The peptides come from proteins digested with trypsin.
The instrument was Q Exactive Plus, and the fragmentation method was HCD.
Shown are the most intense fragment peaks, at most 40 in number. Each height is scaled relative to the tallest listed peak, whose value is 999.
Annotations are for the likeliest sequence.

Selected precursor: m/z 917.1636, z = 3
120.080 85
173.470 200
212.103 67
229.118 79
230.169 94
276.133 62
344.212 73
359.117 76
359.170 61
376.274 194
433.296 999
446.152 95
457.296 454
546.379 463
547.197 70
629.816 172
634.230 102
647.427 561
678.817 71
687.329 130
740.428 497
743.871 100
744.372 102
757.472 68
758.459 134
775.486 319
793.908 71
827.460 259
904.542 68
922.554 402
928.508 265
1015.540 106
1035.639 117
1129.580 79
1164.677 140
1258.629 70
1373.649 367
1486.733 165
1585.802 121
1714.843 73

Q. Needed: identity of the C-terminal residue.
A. K = lysine.

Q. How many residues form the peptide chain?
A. 20 residues long.

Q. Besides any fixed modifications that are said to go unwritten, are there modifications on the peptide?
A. Yes, the peptide has a TMT 6/10/11-plex tag on the N-terminus and a TMT 6/10/11-plex tag on K20.

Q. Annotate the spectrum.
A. 376.27 -> y1 | 433.30 -> y2 | 546.38 -> y3 | 647.43 -> y4 | 775.49 -> y5 | 922.55 -> y6 | 1035.64 -> y7 | 1164.68 -> y8 | 344.21 -> b1 | 457.30 -> b2 | 740.43 -> b4 | 827.46 -> b5 | 928.51 -> b6 | 1015.54 -> b7 | 1129.58 -> b8 | 1258.63 -> b9 | 1373.65 -> b10 | 1486.73 -> b11 | 1585.80 -> b12 | 1714.84 -> b13 | 757.47 -> y5-H2O | 758.46 -> y5-NH3 | 904.54 -> y6-H2O | 229.12 -> int(DL) | 276.13 -> int(FQ) | 359.12 -> int(NED) | 446.15 -> int(SNED) | 120.08 -> F immonium | 230.17 -> intact tag

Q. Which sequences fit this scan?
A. (tmt)-NLPWSTSNEDLVELFQTIGK(tmt), probability 99%

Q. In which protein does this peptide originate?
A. RRM domain-containing protein (CTHT_0048550, G0SB16, Chaetomium thermophilum), residues 519 to 538.

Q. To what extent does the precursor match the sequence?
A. m/z (calc) = 917.1653; error = -1.8 ppm.